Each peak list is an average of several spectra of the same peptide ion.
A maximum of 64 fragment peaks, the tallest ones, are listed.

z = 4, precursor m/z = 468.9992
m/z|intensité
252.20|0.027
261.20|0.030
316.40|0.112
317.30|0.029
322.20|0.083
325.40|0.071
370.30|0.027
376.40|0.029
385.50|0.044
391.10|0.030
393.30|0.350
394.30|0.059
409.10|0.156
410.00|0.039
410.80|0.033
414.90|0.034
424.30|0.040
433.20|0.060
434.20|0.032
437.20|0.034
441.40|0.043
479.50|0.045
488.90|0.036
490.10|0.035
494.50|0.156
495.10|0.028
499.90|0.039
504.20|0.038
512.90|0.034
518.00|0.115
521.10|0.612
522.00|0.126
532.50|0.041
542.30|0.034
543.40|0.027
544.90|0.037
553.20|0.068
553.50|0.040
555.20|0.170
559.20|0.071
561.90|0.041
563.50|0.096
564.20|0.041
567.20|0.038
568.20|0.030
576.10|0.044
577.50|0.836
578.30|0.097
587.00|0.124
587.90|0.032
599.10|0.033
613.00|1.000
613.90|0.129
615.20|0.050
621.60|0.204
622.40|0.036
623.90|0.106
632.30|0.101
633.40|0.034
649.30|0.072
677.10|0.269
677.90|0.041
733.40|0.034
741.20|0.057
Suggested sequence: VVEHPHILDIAQQAM[+15.9949]R, probability 99%
Monoisotopic mass: 1871.9676 Da
Protein match: Peptidase T (pepT, P29745)
Organism: Escherichia coli
Residues whose order the peaks leave open: V1-I10, M15-R16
Ion assignments:
613.00  b11²⁺
577.50  b10²⁺
521.10  y4 or b9²⁺
393.30  y3
677.10  b12²⁺
494.50  b13³⁺
409.10  b11³⁺
518.00  b14³⁺
632.30  y5-NH3
322.20  y2
649.30  y5
394.30  y3 iso1
633.40  y5-NH3 iso1

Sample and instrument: Material from Escherichia coli was analysed. Fragmentation was carried out by CID. Fragments were measured at unit resolution, so match them within 0.5 m/z.